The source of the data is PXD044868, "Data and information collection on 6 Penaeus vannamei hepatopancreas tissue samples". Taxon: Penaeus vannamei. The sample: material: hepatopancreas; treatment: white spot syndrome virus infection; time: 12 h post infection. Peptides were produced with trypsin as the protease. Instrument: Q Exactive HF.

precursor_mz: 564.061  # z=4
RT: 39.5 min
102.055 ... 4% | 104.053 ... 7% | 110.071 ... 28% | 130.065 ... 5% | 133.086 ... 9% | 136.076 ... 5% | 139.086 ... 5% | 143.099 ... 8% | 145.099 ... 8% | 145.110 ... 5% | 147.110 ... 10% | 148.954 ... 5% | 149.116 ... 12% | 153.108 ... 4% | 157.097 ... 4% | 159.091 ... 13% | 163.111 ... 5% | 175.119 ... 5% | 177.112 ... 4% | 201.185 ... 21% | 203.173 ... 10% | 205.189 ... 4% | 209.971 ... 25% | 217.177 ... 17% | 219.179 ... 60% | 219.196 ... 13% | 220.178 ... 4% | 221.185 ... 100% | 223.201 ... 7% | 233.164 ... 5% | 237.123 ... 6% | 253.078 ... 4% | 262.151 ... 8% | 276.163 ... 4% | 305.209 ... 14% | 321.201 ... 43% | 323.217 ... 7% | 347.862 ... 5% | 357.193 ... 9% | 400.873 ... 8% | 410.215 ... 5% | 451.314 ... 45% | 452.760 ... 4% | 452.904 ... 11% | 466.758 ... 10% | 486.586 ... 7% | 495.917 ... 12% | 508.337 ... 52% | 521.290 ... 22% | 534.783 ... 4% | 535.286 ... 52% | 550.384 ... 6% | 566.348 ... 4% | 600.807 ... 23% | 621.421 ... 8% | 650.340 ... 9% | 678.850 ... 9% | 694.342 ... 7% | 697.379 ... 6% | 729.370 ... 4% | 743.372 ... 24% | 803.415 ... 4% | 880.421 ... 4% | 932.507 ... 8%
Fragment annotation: 102.055 imm. E, 104.053 imm. M, 110.071 imm. H, 357.193 b6+++, 400.873 b7+++, 410.215 b4++, 451.314 y1+, 452.904 b9+++, 466.758 b5++, 495.917 b10+++, 508.337 y2+, 535.286 b6++, 600.807 b7++, 621.421 y3+, 650.340 b8++, 678.850 b9++, 743.372 b10++, 932.507 b5+
Possible sequences:
1. (+304.21)-REDNLHMVGEFIGK(+304.21) 99%
Formula: C85[13C]14H161N27[15N]2O28S; Share of listed intensity explained: 38%; Bond coverage: 10 of 13; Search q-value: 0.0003; Source protein: Putative titin (C7M84_010818, A0A3R7M266); Protein positions: 979-992